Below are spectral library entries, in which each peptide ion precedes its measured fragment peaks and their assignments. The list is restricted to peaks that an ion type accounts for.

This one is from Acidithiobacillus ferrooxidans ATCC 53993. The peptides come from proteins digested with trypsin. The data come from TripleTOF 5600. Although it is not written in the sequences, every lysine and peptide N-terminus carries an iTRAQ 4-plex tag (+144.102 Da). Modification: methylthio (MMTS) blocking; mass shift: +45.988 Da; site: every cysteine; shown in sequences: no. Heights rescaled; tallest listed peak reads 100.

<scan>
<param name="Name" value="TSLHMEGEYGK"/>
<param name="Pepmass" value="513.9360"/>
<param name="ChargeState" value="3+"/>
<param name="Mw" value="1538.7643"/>
<mzs>104.055 110.071 136.076 218.165 291.216 315.178 333.189 348.239 418.277 428.263 446.278 511.302 583.333 640.348 697.370 843.411 900.452 939.434 957.430</mzs>
<intensities>17.2 74.7 8.0 13.7 59.3 14.2 48.9 73.5 91.6 40.9 100.0 52.6 51.9 12.9 45.7 18.7 13.3 7.3 6.4</intensities>
<assignment>"imm. M" "imm. H" "imm. Y" "a1" "y1" "b2-H2O" "b2" "y2" "a3" "b3-H2O" "b3" "y3" "b4" "y4" "y5" "b6" "b7" "y7-H2O" "y7"</assignment>
</scan>
P(correct): 99%